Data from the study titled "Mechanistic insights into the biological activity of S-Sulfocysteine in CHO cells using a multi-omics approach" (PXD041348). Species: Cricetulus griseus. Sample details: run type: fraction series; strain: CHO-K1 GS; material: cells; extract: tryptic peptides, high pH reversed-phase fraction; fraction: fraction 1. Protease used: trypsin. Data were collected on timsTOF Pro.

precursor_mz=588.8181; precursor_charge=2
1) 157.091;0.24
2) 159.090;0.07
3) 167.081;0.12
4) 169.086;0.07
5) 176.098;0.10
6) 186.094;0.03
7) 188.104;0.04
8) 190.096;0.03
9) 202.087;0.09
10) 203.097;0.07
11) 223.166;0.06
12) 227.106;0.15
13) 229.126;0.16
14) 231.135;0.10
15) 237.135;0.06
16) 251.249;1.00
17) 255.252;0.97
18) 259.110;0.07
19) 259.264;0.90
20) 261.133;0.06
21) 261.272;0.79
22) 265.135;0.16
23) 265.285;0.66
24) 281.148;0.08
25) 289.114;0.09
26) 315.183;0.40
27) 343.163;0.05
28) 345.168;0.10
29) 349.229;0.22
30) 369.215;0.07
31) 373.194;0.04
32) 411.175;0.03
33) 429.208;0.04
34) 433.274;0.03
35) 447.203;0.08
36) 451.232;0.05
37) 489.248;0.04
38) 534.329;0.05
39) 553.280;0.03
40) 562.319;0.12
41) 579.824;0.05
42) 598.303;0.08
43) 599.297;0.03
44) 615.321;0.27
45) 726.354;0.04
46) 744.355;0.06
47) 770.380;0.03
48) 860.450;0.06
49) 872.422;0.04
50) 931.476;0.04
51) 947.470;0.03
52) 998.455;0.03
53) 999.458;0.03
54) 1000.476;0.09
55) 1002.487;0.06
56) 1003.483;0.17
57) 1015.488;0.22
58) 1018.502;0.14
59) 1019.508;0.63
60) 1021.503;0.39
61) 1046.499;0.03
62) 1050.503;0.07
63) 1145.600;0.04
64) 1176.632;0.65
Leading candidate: (tmtpro)-GAEPSGGAAR
P(correct): 90%
Formula: C42[13C]7H82N14[15N]2O17 | Mass error: -0.2 ppm | Explained intensity: 15% | Cleavages seen: 4 of 9 | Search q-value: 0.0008 | Measured neutral mass: 1175.622 Da | Order taken from the database: G1-A2, P4-G7, A9-R10
Marked peaks:
* 229.126 = y2-NH3
* 433.274 = b2
* 534.329 = a3
* 562.319 = b3
* 579.824 = parent-H2O 2+
* 598.303 = y7-NH3
* 615.321 = y7
* 726.354 = y8-H2O
* 744.355 = y8
* 860.450 = b7
* 931.476 = b8
* 1176.632 = parent